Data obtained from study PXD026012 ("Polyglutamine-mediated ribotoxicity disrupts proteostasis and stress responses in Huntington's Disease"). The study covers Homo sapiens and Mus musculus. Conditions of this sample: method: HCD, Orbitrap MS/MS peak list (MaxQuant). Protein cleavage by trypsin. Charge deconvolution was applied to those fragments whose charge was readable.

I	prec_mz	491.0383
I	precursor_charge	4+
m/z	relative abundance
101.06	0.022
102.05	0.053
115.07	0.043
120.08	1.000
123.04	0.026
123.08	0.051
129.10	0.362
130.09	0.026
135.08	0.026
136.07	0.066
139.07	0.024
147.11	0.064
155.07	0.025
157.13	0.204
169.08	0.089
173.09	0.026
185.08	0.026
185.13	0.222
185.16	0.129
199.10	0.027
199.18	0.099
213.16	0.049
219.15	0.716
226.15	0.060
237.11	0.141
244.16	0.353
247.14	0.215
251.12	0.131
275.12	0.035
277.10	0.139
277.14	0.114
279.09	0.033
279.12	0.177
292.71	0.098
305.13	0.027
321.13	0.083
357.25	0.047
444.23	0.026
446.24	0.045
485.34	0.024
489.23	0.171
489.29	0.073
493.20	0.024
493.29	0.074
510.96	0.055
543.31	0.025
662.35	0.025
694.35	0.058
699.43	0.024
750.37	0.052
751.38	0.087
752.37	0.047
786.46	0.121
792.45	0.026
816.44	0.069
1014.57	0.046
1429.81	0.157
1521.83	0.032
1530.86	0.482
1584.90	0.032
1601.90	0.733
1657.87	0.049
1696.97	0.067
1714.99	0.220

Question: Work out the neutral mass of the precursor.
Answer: Using (m/z − 1.00728) × 4, the mass is 1960.124 Da.

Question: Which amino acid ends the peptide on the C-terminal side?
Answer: Lysine [K].

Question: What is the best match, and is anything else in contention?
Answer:
#1 FVIATSTKVDISDVKIPK (prob. 99%)

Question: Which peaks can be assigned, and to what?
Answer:
mz,ion
147.11,y1 +K
244.16,y2 +P
357.25,y3 +I
485.34,y4 +K
292.71,y5++ +V
699.43,y6 +D
786.46,y7 +S
1014.57,y9 +DI
1429.81,y13
1530.86,y14 +T
510.96,y14+++
1601.90,y15 +A
1714.99,y16 +I
247.14,b2 +FV
129.10,y1-H2O
130.09,y1-NH3
226.15,y2-H2O
792.45,y15-H2O++
1696.97,y16-H2O
219.15,a2
157.13,internal-IA-CO
173.09,internal-AT
185.13,internal-IA
185.16,internal-VI-CO
213.16,internal-VI
120.08,immonium F

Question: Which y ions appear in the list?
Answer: y1, y2, y3, y4, y5, y6, y7, y9, y13, y14, y15 and y16.

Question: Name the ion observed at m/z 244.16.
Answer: The m/z 244.16 peak is y2, meaning the last 2 residues (PK), charge 1+.

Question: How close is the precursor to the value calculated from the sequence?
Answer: That is an error of -0.2 ppm, since the calculated m/z is 491.0384.